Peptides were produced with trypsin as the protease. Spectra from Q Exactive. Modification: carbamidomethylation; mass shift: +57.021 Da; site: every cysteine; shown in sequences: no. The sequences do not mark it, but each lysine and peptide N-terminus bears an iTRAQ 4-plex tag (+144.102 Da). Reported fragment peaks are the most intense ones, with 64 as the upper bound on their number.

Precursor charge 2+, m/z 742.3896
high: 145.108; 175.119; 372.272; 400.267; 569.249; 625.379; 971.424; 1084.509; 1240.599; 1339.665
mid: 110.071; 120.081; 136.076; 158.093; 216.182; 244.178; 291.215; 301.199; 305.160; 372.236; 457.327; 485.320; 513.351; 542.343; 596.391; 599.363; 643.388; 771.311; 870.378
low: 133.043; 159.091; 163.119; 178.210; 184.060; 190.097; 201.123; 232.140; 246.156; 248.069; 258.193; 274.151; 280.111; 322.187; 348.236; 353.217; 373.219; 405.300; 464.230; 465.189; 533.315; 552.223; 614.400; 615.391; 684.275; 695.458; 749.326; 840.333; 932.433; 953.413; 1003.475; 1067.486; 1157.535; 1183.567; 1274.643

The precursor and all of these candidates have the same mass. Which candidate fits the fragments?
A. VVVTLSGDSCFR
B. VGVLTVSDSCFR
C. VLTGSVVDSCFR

Best fit: B

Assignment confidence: very strong, 99%
Marked peaks:
immonium F: 120.081
immonium C(cam): 133.043
cleaved tag: 145.108
y1-17: 158.093
y1: 175.119
int TV: 201.123
a1: 216.182
b1: 244.178
int SC: 248.069
b2: 301.199
y2-17: 305.160
y2: 322.187
a3: 372.272
b3: 400.267
y3-17: 465.189
b4: 513.351
y4-17: 552.223
y4: 569.249
b5-18: 596.391
b5: 614.400
y5: 684.275
b6-18: 695.458
y6: 771.311
y7: 870.378
y8-18: 953.413
y8: 971.424
y9-17: 1067.486
y9: 1084.509
y10: 1183.567
y11: 1240.599